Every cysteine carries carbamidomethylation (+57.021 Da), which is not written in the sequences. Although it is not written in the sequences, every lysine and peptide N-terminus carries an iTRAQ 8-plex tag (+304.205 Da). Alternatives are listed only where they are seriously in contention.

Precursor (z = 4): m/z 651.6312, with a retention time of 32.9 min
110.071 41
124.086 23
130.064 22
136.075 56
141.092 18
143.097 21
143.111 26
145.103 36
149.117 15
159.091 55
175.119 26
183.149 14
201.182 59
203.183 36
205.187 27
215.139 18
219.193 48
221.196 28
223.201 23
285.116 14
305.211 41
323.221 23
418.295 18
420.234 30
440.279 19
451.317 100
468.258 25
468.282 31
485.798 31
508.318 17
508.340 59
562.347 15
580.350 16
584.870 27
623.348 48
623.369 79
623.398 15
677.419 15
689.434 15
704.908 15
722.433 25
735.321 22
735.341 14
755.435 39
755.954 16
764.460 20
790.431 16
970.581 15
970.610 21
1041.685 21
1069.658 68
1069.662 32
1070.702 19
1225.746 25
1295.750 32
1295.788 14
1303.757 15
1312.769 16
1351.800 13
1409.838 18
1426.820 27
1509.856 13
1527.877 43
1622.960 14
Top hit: DRLPLAVVGSNTIIEVNGK, near certain, 99%
Modifications: only the fixed ones; Elemental formula: C101[13C]14H199N31[15N]2O34; Calculated monoisotopic mass: 2602.5268 Da; Error: -11.9 ppm; Intensity explained: 33%; Bond coverage: 11 of 18; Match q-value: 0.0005; Organism: Felis catus; Precursor neutral mass: 2602.496 Da
Annotated peaks:
451.317: y1
508.340: y2
420.234: b1
689.434: b3
970.610: b6
485.798: b6^2+
1069.662: b7
584.870: b8^2+
1225.746: b9
1312.769: b10
1426.820: b11
1527.877: b12
580.350: y8-H2O^2+
1295.750: b10-NH3
704.908: b11-H2O^2+
1509.856: b12-H2O
755.435: b12-H2O^2+
1622.960: b13-H2O
305.211: whole tag

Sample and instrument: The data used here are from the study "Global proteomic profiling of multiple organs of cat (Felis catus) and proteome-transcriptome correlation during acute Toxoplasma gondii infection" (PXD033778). Origin (species): Felis catus. Sample conditions: time: 7 days post-infection. The protein sample was treated with trypsin for digestion. MS instrument: TripleTOF 5600.